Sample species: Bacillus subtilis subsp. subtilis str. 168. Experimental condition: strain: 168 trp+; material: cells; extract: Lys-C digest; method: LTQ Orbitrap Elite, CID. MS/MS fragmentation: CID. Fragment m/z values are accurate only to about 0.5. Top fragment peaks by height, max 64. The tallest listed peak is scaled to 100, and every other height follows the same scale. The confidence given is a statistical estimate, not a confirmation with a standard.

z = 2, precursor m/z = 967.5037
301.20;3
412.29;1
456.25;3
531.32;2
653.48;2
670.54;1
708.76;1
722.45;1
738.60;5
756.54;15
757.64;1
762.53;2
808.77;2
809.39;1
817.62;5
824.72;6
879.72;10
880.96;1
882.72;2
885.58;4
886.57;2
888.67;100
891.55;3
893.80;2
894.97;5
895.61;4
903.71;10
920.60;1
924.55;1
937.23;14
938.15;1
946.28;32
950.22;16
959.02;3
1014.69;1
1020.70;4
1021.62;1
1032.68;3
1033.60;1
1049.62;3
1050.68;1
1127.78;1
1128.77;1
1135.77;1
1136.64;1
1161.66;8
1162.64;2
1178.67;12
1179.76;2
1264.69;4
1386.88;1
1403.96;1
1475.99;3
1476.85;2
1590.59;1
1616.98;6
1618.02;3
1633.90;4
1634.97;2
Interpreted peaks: 888.67 [y15^2]; 756.54 [y7]; 1178.67 [b9]; 879.72 [y15-18^2]; 903.71 [b7-17]; 1161.66 [b9-17]; 1616.98 [b13-17]; 738.60 [y7-18]; 817.62 [b13^2]; 885.58 [y8]; 1633.90 [b13]; 1264.69 [y11]; 1032.68 [b8-17]; 301.20 [y3]; 1618.02 [b13-17 iso1]; 1049.62 [b8]; 1179.76 [b9 iso1]; 1162.64 [b9-17 iso1]; 531.32 [y5]; 886.57 [y8 iso1]; 1634.97 [b13 iso1]; 920.60 [b7]; 757.64 [y7 iso1]; 1050.68 [b8 iso1]; 1033.60 [b8-17 iso1]
Possible identities:
1. [+43.0058]-DIRIEHIEEPKTEPGK, fairly high
Chemical formula: C83H136N24O29
Matched intensity: 63%
Bonds covered: 7 of 15
From protein: (R,R)-butanediol dehydrogenase (bdhA, O34788)
Residues: 11-26
Species: Bacillus subtilis